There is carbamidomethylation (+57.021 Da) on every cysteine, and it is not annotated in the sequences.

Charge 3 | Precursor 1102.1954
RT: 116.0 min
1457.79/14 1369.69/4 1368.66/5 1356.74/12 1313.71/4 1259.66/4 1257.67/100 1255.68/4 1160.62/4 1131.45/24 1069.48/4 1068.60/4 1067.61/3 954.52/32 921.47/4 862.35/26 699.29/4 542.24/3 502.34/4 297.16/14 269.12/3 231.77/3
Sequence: TAACSHAYPGDPGNFGMLTVPSDELVDLLTR
Conf.: strong
Modifications: only the fixed ones | Chemical formula: C143H222N38O48S2 | Calculated monoisotopic mass: 3303.5540 Da | Error: +3.1 ppm | Share of listed intensity explained: 70% | Cleavages seen: 8 of 30 | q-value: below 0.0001 | Order not fixed by the main ion series: T1-A7, P9-D11, P12-L18, S22-D27, L28-R31
Ion assignments:
1257.67,y11
862.35,b8
1131.45,b11
1457.79,y13
1356.74,y12
502.34,y4
699.29,b7
1160.62,y10
542.24,internal-PSDEL
269.12,internal-PGN

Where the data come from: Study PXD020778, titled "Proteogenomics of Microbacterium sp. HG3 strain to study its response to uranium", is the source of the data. Sample: Microbacterium sp. Sample details: strain: HG3. Enzymatic digestion was performed using trypsin. Spectrometer: Q Exactive HF.